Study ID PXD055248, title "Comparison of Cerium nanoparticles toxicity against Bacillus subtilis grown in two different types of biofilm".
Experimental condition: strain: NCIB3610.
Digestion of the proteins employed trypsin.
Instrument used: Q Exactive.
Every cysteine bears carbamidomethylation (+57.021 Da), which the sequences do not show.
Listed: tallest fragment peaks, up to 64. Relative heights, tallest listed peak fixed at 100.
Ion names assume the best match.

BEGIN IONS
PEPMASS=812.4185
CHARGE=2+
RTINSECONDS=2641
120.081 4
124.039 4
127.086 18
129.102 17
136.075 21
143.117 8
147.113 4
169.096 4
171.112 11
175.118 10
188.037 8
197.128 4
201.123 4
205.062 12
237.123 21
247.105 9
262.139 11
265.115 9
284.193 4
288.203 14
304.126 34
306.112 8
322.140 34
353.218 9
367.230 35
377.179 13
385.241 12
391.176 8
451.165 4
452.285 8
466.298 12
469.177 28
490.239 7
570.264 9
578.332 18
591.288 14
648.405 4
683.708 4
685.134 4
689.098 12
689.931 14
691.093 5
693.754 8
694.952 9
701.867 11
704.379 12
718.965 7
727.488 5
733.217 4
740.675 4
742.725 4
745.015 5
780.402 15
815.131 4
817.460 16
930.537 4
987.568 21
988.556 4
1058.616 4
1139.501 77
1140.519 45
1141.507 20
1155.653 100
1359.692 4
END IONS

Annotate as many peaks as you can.
y1-H2O+ at 129.102; imm. Y at 136.075; internal GI-CO at 143.117; y1+ at 147.113; internal PA at 169.096; internal GI at 171.112; internal TV at 201.123; internal GM(+15.99) at 205.062; a2+ at 237.123; b2-H2O+ at 247.105; y2+ at 262.139; b2+ at 265.115; internal GIL at 284.193; b3-H2O+ at 304.126; internal TGM(+15.99) at 306.112; b3+ at 322.140; y3+ at 391.176; b4-H2O+ at 451.165; internal PAGIL at 452.285; b4+ at 469.177; y4+ at 490.239; y11++ at 578.332; y5+ at 591.288; y6+ at 704.379; y7+ at 817.460; y8+ at 930.537; y9+ at 987.568; y10+ at 1058.616; y11+ at 1155.653; y13+ at 1359.692

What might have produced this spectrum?
- YTGM(+15.99)PAGILLTVEDK - 99%